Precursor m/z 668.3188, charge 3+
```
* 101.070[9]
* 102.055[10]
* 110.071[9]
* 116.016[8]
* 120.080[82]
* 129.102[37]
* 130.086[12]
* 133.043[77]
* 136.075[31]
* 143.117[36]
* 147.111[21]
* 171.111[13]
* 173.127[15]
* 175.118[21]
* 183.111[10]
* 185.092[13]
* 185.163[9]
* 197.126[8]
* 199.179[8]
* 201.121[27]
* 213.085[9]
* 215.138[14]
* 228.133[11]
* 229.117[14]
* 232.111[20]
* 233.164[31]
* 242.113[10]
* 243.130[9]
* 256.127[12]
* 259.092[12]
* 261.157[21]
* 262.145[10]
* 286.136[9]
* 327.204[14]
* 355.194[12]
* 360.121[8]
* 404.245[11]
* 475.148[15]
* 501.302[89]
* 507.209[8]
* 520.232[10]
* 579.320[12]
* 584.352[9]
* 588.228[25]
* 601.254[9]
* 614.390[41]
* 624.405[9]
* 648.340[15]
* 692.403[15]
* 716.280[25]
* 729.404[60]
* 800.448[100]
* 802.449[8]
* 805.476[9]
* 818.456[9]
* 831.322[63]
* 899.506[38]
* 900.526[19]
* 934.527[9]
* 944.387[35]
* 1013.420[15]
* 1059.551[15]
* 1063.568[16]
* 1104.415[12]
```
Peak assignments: immonium Q (101.070), y1-H2O (129.102), y1-NH3 (130.086), immonium C(cam) (133.043), VA-CO internal (143.117), y1 (147.111), VA internal (171.111), a2 (185.092), DL-CO internal (201.121), b2 (213.085), DL internal (229.117), PSG internal (242.113), VAD internal (286.136), LPSG internal (355.194), PDM[+15.9949] internal (360.121), y4 (404.245), b4 (475.148), y5 (501.302), b5 (588.228), y6 (614.390), b6 (716.280), y7 (729.404), y8 (800.448), b7 (831.322), y9 (899.506), b8 (944.387), y10 (1059.551), b9 (1104.415)
ID: DPDM[+15.9949]LQDLC[+57.0215]VADLPSGIK, probability 98%
Chemical formula: C84H139N21O31S2; Explained intensity: 61%; Bonds covered: 13 of 17; Organism: Arabidopsis thaliana; Precursor neutral mass: 2001.935 Da; Order taken from the database: D1-P2, D3-M4, S15-I17

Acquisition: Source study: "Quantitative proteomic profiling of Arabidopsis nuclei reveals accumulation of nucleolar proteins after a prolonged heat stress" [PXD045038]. Derived from Arabidopsis thaliana. Conditions of this sample: strain: Col-0; material: seedling nuclei; time: 15-day-old seedlings; medium: MS medium with 1% sucrose; extract: nuclear protein extract. The digestion used trypsin. Data acquired on Q Exactive Plus.